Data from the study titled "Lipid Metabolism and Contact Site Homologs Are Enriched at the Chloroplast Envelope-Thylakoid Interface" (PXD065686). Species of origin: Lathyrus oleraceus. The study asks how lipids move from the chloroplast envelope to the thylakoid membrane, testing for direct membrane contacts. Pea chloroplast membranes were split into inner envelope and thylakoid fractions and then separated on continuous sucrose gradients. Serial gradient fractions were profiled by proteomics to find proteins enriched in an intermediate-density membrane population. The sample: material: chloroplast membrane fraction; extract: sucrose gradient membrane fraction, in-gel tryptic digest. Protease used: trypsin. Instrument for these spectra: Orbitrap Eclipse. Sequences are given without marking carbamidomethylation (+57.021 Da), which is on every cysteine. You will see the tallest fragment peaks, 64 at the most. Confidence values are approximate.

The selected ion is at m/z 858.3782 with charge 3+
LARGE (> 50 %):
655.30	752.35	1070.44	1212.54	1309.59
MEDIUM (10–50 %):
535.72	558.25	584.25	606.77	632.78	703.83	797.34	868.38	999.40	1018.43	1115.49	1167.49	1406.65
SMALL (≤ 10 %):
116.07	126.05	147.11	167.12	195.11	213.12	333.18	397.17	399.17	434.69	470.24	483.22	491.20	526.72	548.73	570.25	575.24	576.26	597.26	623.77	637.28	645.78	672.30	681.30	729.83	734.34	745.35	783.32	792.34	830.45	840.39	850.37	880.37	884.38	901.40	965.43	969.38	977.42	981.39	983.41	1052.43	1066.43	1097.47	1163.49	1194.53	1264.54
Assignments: {"b10": 1070.44, "y13 2+": 655.30, "y15 2+": 752.35, "y12": 1212.54, "y13": 1309.59, "y11": 1115.49, "b9": 999.40, "y14 2+": 703.83, "y12 2+": 606.77, "y11 2+": 558.25, "b11 2+": 584.25, "y14": 1406.65, "b12 2+": 632.78, "b11": 1167.49, "y10": 1018.43, "b10 2+": 535.72, "b10-H2O": 1052.43, "b13 2+": 681.30, "b9-H2O": 981.39, "y6": 576.26, "b11-H2O 2+": 575.24, "b6": 672.30, "int. PP": 195.11, "int. DPTR": 470.24, "b12": 1264.54, "b10-H2O 2+": 526.72, "b8": 884.38, "y11-H2O": 1097.47, "int. PP-CO": 167.12, "y3": 333.18, "int. PPPETD": 637.28, "y8": 792.34, "y12-H2O": 1194.53, "b9-H2O 2+": 491.20, "y1": 147.11, "b14 2+": 729.83, "b12-H2O 2+": 623.77}
Suggested sequence: SDPTRDPDDAPPPPPPETDAGDADK
Reliability: very strong, 99%
Mods: none
Precursor mass error: -2.9 ppm
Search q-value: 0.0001
Species: Pisum sativum
Observed mass: 2572.113 Da
Order not fixed by the main ion series: S1-D6, P7-D8, P16-E17, T18-D19, A20-D22, A23-D24